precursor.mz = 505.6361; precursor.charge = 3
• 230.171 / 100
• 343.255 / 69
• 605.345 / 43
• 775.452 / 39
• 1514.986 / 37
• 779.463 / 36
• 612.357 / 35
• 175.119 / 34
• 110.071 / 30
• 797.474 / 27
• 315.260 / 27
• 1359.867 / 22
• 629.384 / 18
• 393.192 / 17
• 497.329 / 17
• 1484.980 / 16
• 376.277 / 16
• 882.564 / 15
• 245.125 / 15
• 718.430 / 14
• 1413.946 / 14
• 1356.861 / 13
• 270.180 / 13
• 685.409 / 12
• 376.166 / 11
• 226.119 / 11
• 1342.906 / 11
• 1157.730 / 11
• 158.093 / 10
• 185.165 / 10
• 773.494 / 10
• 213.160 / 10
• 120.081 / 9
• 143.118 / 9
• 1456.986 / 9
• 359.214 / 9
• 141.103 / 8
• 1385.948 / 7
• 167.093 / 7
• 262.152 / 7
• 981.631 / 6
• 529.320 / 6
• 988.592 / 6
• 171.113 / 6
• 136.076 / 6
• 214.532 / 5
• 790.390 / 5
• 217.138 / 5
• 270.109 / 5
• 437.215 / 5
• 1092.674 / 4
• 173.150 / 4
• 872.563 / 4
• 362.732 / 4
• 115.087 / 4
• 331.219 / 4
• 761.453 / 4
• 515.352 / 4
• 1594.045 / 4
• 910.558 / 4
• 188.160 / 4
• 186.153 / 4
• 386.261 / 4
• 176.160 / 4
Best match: LPGDK[TMT6plex]GLVLMSR, probability 98%
PTMs: a TMT 6/10/11-plex tag on K5; Mass error: +0.8 ppm; Bonds covered: 6 of 11; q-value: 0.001; From protein: Calnexin (CANX, P27824); Organism: Homo sapiens; Residues whose order the peaks leave open: L1-K5, V8-L9
What each peak is:
230.171,cleaved tag
605.345,y5
775.452,y7
779.463,b6-H2O
175.119,y1
797.474,b6
393.192,y3
882.564,a7
245.125,y2-NH3
718.430,y6
270.180,int. GLV
376.166,y3-NH3
158.093,y1-NH3
262.152,y2
270.109,int. PGD
910.558,b7

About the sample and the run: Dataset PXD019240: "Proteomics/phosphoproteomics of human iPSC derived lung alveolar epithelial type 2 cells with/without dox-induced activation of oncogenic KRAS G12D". The sample was prepared from Homo sapiens. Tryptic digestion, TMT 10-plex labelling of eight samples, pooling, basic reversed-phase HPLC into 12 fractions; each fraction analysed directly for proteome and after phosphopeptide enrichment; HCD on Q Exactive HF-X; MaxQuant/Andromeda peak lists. Sample conditions: strain: iPSC line with NKX2-1 GFP and SFTPC tdTomato reporters; material: iPSC-derived alveolar epithelial type 2 cells; genotype: doxycycline-inducible KRAS G12D in AAVS1; extract: whole proteome; tmt mix: doxycycline vs vehicle. The digestion used trypsin. Instrument = Q Exactive HF-X. Fragment m/z values are singly charged equivalents where a charge could be assigned, and as recorded otherwise.